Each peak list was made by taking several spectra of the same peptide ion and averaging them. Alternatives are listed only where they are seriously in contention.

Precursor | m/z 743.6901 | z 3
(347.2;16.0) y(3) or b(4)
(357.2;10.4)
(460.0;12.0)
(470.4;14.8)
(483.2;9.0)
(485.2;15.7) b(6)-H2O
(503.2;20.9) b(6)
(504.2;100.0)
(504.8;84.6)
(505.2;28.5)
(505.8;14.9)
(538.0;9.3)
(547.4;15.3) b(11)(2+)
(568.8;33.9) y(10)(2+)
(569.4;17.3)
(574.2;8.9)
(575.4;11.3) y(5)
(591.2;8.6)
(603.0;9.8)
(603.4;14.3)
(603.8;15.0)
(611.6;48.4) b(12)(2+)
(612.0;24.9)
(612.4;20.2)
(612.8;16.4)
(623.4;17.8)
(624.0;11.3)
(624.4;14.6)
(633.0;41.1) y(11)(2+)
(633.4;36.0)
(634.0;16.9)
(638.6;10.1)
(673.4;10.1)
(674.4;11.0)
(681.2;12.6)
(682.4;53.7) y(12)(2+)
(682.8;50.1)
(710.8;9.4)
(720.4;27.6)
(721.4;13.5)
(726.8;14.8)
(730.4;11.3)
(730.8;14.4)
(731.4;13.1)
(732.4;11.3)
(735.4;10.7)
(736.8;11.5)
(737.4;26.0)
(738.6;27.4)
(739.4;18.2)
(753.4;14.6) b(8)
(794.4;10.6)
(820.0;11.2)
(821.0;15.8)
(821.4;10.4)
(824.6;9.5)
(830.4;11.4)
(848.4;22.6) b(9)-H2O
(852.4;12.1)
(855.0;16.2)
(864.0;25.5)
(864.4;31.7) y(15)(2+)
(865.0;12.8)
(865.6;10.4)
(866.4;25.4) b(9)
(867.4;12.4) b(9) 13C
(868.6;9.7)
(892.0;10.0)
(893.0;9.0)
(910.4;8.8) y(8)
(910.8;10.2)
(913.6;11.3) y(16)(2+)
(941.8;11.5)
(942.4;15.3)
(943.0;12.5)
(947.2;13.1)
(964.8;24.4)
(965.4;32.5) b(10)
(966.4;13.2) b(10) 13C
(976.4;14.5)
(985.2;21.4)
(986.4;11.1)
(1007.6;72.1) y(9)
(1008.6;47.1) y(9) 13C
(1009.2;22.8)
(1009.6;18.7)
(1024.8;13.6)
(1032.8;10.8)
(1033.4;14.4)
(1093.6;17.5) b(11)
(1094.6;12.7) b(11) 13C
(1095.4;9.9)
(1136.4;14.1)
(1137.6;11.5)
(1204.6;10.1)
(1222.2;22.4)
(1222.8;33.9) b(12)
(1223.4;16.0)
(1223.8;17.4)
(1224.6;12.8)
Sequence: DGSSGVSYIVQEPGDYEVSIK
Reliability: 0.99
Alternatives: -
Mods: none; Formula: C97H149N23O37; Calculated monoisotopic mass: 2228.0485 Da; Order not shown by the fragments: D1-G5, S7-Y8, G14-Y16, E17-K21

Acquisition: The material is from Danio rerio. Fragmentation = CID. Fragment m/z values are accurate only to about 0.5.